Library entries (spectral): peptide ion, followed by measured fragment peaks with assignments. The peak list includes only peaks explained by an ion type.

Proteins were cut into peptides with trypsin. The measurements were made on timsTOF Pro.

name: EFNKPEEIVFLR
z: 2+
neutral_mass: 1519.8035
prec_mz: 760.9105
mz: [243.1449, 249.1215, 259.1053, 356.1422, 373.1829, 390.2128, 435.2680, 501.2497, 517.3192, 519.2504, 534.3356, 565.8314, 566.3304, 568.2983, 647.4212, 696.3925, 715.3611, 776.4665, 1002.5604, 1130.6454, 1244.6904, 1245.6971, 1391.7749, 1520.8119]
intensity: [20, 17, 21, 36, 17, 13, 44, 11, 12, 23, 17, 35, 43, 31, 63, 32, 19, 54, 1000, 26, 16, 18, 46, 432]
ion: ["internal NK", "a2", "b2-H2O", "internal PEE", "b6^2", "internal FNK", "y3", "b4-H2O", "y4-NH3", "b4", "y4", "y9^2", "y9^2 isotope", "internal PEEIV", "y5", "y11^2", "internal PEEIVF", "y6", "y8", "y9", "y10", "y10 isotope", "y11", "precursor"]
Match confidence: near certain

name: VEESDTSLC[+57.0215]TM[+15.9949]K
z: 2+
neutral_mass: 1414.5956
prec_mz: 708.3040
mz: [395.1942, 555.2253, 594.2474, 649.7624, 691.3411, 755.3348, 792.3868, 856.3837, 907.4147, 971.4203, 994.4540, 1040.4280, 1058.4510, 1187.4900]
intensity: [181, 721, 118, 135, 310, 521, 277, 392, 178, 356, 183, 310, 1000, 555]
ion: ["y3", "y4", "y10^2", "y11-H2O^2", "y6-CH4SO", "y6", "y7-CH4SO", "y7", "y8-CH4SO", "y8", "y9-CH4SO", "y9-H2O", "y9", "y10"]
Match confidence: near certain

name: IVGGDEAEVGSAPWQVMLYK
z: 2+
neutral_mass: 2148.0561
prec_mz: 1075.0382
mz: [423.2609, 554.3005, 571.2714, 642.3082, 653.3690, 743.3544, 771.3510, 870.4186, 968.9576, 1014.4716, 1064.5596, 1067.4965, 1085.5115, 1135.5924, 1222.6282, 1279.6495, 1378.7161, 1379.7161, 1595.7672, 1839.8873, 2149.0581]
intensity: [15, 33, 16, 22, 13, 11, 54, 86, 11, 16, 38, 19, 21, 23, 22, 69, 12, 16, 19, 12, 1000]
ion: ["y3", "y4", "b6", "b7", "y5", "a8", "b8", "b9", "y18^2", "b11", "y8", "b12-H2O", "b12", "y9", "y10", "y11", "y12", "y12 isotope", "b16", "b18", "precursor"]
Match confidence: near certain

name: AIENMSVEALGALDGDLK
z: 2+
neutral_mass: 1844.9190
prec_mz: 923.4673
mz: [428.2113, 432.2496, 542.2250, 547.2694, 559.2517, 628.2700, 629.2573, 646.2853, 660.3561, 727.3448, 728.3163, 731.3928, 745.3549, 788.4108, 857.3690, 874.3917, 901.4985, 914.4539, 945.4257, 972.5343, 1058.5151, 1083.5692, 1101.5779, 1200.6484, 1287.6812, 1661.7997, 1845.9316]
intensity: [172, 84, 96, 246, 316, 214, 91, 183, 157, 224, 93, 180, 173, 1000, 101, 137, 553, 83, 200, 430, 66, 71, 743, 266, 552, 120, 380]
ion: ["b4", "y4", "b5-NH3", "y5", "b5", "b6-H2O", "b6-NH3", "b6", "y6", "b7-H2O", "b7-NH3", "y7", "b7", "y8", "b8-NH3", "b8", "y9", "precursor-H2O^2", "b9", "y10", "b10", "y11-H2O", "y11", "y12", "y13", "y16", "precursor"]
Match confidence: near certain